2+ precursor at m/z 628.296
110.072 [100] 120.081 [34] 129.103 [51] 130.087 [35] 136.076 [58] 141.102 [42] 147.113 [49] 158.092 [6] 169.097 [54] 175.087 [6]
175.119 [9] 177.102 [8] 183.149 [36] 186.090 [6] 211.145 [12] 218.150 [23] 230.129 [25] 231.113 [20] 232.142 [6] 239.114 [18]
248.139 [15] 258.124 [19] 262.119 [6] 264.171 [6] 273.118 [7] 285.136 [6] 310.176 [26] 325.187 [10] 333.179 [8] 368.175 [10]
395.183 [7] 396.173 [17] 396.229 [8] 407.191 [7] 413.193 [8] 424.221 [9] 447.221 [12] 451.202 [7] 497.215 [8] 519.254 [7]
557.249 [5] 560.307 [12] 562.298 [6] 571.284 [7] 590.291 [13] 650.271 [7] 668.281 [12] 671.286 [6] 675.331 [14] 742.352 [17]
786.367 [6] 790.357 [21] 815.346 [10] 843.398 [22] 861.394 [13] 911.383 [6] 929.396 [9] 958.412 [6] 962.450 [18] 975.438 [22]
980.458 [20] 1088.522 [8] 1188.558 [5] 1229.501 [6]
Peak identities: 147.113 is y1 +K; 310.176 is y2 +Y; 424.221 is y3 +N; 571.284 is y4 +F; 742.352 is y6 +GN; 843.398 is y7 +T; 980.458 is y8 +H; 413.193 is b3 +QFH; 129.103 is y1-H2O; 130.087 is y1-NH3; 407.191 is y3-NH3; 962.450 is y8-H2O; 258.124 is b2-H2O; 395.183 is b3-H2O; 497.215 is b4-NH3; 668.281 is b6-NH3; 815.346 is b7-NH3; 929.396 is b8-NH3; 248.139 is a2; 239.114 is internal HT; 262.119 is internal NF; 273.118 is internal TGN; 285.136 is internal FH; 110.072 is imm. H; 120.081 is imm. F; 136.076 is imm. Y
Top hit: QFHTGNFNYK
Certainty: 99%
Runners-up: none found
Mods: none; Elemental formula: C58H78N16O16; Monoisotopic mass: 1254.5782 Da; Matched intensity: 54%; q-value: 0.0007; Residues the ladder does not order: Q1-F2, G5-N6

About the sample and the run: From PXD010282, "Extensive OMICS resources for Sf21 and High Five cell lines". Species listed for the study: Spodoptera frugiperda and Trichoplusia ni. The enzyme used for digestion was trypsin. The peak lists were processed by MaxQuant, which moves fragments of known charge to their 1+ m/z.